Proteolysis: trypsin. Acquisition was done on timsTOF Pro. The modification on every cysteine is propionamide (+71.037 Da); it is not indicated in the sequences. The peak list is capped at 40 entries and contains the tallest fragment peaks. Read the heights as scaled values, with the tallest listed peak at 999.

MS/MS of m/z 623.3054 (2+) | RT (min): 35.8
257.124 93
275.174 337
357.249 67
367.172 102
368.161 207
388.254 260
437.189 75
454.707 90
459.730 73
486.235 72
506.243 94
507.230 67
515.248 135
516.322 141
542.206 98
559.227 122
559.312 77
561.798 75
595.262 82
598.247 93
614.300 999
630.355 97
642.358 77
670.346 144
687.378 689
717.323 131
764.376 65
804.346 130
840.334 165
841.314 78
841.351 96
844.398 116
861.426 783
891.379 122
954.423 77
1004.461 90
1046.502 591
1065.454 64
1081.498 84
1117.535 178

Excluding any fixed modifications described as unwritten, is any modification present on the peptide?
No, none to report.

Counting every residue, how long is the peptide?
Residues: 12.

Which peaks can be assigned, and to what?
m/z 275.174: y3
m/z 388.254: y4
m/z 630.355: y6
m/z 687.378: y7
m/z 861.426: y8
m/z 1046.502: y10
m/z 1117.535: y11
m/z 257.124: b3
m/z 559.227: b5
m/z 670.346: y7-NH3
m/z 844.398: y8-NH3
m/z 515.248: y10-NH3++
m/z 367.172: b4-H2O
m/z 368.161: b4-NH3
m/z 542.206: b5-NH3
m/z 598.247: b6-H2O
m/z 840.334: b8-H2O
m/z 841.314: b8-NH3
m/z 614.300: prec-H2O++

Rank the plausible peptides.
* QAGQCGNQIGAK: very strong, 99%

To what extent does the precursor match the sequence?
The calculated value is m/z 623.3039, and the resulting error is +2.5 ppm.

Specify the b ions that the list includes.
b3 and b5.

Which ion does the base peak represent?
Peak m/z 614.300 -> prec-H2O++: the whole peptide after loss of water.